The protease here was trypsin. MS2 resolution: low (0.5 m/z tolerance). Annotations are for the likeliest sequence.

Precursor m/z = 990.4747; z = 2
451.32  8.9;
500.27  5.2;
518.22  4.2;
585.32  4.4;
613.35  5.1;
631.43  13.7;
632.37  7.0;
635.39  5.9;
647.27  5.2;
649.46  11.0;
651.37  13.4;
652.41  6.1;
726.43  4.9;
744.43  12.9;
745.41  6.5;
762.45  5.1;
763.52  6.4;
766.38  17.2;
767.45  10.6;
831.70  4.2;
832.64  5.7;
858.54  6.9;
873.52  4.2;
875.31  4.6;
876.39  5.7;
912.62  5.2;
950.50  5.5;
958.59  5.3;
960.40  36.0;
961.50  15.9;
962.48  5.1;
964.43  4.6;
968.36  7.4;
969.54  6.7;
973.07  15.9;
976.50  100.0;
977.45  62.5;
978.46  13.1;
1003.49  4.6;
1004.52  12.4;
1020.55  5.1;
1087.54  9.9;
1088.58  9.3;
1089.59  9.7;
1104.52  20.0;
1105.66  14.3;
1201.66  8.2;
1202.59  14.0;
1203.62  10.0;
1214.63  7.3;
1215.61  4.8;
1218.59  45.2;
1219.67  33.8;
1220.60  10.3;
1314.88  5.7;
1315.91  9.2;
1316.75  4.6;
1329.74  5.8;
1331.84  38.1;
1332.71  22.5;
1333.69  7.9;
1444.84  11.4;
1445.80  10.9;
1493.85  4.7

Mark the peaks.
* 451.32 = y3
* 518.22 = b5-18
* 631.43 = b6-18
* 632.37 = b6-18 13C
* 649.46 = b6
* 651.37 = y5
* 652.41 = y5 13C
* 744.43 = b7-18
* 762.45 = b7
* 766.38 = y6
* 767.45 = y6 13C
* 858.54 = b8-18
* 876.39 = b8
* 958.59 = y8-18
* 976.50 = y8
* 977.45 = y8 13C
* 1004.52 = b9
* 1087.54 = y9-17
* 1104.52 = y9
* 1105.66 = y9 13C
* 1201.66 = y10-17
* 1214.63 = b11
* 1215.61 = b11 13C
* 1218.59 = y10
* 1219.67 = y10 13C
* 1329.74 = b12
* 1331.84 = y11
* 1332.71 = y11 13C
* 1444.84 = y12
* 1445.80 = y12 13C

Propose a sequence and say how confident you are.
ETSSMIINQPLDTVEM[Oxidation]R (prob. 99%)

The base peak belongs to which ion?
Ion: y8. m/z: 976.50. Corresponds to the last 8 residues (PLDTVEMR), charge 1+.

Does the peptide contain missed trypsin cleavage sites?
No.

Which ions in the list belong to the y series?
y3, y5, y6, y8, y9, y10, y11 and y12.

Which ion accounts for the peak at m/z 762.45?
The peak at m/z 762.45 is assigned to b7, which represents the first 7 residues (ETSSMII), charge 1+.